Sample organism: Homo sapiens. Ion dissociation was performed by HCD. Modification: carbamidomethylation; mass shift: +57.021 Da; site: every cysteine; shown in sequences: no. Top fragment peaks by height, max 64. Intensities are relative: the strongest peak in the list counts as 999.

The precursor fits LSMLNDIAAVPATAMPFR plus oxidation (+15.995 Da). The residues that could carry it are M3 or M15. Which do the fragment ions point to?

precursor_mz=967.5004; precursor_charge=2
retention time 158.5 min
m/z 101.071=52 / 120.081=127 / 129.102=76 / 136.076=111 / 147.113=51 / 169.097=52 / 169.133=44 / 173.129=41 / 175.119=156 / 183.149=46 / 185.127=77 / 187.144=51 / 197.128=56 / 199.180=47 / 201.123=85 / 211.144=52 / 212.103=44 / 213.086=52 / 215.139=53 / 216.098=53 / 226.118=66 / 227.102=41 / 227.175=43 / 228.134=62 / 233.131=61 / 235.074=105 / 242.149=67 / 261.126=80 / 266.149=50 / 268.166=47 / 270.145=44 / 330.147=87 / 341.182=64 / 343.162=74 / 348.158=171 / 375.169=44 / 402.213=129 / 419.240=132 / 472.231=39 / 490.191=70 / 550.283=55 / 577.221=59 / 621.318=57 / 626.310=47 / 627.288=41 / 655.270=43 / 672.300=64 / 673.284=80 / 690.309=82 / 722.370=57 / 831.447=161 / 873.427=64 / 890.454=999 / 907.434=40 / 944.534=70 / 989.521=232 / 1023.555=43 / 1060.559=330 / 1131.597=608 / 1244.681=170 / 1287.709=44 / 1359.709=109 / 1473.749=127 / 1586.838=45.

The ions y8 at 890.454, y10 at 1060.559 and y11 at 1131.597 fit M3 and not M15. The residue carrying it is M3: LSM(+15.99)LNDIAAVPATAMPFR.

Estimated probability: 0.99
Peak labels:
immonium F	120.081
int(PA)	169.097
int(VP-CO)	169.133
a2	173.129
y1	175.119
int(IA)	185.127
int(VP)	197.128
b2	201.123
int(LN)	228.134
int(M(+15.99)L-CO)	233.131
int(SM(+15.99))	235.074
int(AAV)	242.149
int(M(+15.99)L)	261.126
int(AVP)	268.166
int(PAT)	270.145
b3-H2O	330.147
int(PATA)	341.182
int(LND)	343.162
b3	348.158
int(M(+15.99)LN)	375.169
y3-NH3	402.213
y3	419.240
y4	550.283
y5	621.318
b6-CH4SO	626.310
b6-H2O	672.300
b6-NH3	673.284
b6	690.309
y6	722.370
y8-NH3	873.427
y8	890.454
y9	989.521
y10	1060.559
y11	1131.597
y12	1244.681
y13	1359.709
y14	1473.749
y15	1586.838